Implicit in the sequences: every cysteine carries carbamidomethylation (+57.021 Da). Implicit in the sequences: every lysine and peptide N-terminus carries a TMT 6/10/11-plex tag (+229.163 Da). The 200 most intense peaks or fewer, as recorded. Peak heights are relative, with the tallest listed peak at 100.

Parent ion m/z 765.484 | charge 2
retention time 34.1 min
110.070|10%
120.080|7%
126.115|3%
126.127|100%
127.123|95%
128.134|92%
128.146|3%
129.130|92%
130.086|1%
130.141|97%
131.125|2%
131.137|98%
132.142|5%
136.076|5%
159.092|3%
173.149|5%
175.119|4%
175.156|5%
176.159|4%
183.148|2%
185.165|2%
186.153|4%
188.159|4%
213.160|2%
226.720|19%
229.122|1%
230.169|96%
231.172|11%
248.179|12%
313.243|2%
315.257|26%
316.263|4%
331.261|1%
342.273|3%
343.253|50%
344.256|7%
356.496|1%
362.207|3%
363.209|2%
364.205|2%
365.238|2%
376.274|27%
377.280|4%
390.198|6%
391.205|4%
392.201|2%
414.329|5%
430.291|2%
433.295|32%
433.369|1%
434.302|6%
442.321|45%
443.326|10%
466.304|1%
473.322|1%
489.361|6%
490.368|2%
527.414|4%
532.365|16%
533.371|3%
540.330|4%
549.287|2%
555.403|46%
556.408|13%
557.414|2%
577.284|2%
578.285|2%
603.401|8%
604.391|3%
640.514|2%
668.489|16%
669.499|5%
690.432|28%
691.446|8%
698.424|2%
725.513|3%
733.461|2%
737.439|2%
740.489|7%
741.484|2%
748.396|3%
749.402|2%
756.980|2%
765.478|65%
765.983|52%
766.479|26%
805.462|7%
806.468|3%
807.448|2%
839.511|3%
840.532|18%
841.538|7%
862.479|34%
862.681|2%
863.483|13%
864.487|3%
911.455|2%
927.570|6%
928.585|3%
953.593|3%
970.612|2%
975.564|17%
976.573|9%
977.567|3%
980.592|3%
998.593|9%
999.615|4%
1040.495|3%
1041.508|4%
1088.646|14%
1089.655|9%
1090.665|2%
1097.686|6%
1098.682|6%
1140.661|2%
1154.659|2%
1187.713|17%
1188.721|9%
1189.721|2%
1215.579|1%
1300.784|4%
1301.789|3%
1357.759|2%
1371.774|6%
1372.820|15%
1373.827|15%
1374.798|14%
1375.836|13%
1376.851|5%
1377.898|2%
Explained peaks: 376.274 [y1 +K] | 433.295 [y2 +G] | 532.365 [y3 +V] | 603.401 [y4 +A] | 690.432 [y5 +S] | 805.462 [y6 +D] | 862.479 [y7 +G] | 975.564 [y8 +I] | 1088.646 [y9 +I] | 1187.713 [y10 +V] | 343.253 [b1 +I] | 442.321 [b2 +V] | 555.403 [b3 +I] | 668.489 [b4 +I] | 725.513 [b5 +G] | 840.532 [b6 +D] | 927.570 [b7 +S] | 980.592 [b8-H2O] | 315.257 [a1] | 414.329 [a2] | 527.414 [a3] | 765.478 [parent²⁺] | 185.165 [int VI-CO] | 213.160 [int VI] | 230.169 [cleaved tag] | 126.127 [reporter] | 127.123 [reporter] | 128.134 [reporter] | 129.130 [reporter] | 130.141 [reporter] | 131.137 [reporter] | 132.142 [reporter+i] | 231.172 [cleaved tag+i] | 316.263 [a1+i] | 344.256 [b1+i] | 377.280 [y1+i] | 434.302 [y2+i] | 443.326 [b2+i] | 533.371 [y3+i] | 556.408 [b3+i] | 557.414 [b3+2i] | 669.499 [b4+i] | 691.446 [y5+i] | 765.983 [parent²⁺+i] | 766.479 [parent²⁺+2i] | 806.468 [y6+i] | 841.538 [b6+i] | 863.483 [y7+i] | 864.487 [y7+2i] | 928.585 [b7+i] | 976.573 [y8+i] | 977.567 [y8+2i] | 1089.655 [y9+i] | 1090.665 [y9+2i] | 1188.721 [y10+i] | 1189.721 [y10+2i]
Interpretation: IVIIGDSAVGK
Certainty: 90%
Close rivals: IVLIGDSAVGK [10%]
Mass alone cannot separate the I and L versions.
Modifications: only the fixed ones
Theoretical neutral mass: 1528.9594 Da
Cleavages seen: 10 of 10
Order taken from the database: none

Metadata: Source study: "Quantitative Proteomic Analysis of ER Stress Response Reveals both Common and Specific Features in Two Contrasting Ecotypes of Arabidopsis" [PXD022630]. Species: Arabidopsis thaliana. The study compares the proteome response to endoplasmic reticulum stress, induced by tunicamycin, in seedlings of two Arabidopsis ecotypes (Col and Ler) differing in stress sensitivity, with a bzip28 bzip60 double mutant in the Col background as a further control. Untreated and treated seedlings were analysed in three biological replicates using TMT isobaric labelling, so each run holds a mix of conditions. The sample: material: whole seedlings. Enzyme used for proteolysis: trypsin. MS/MS on Q Exactive, fragmentation by HCD.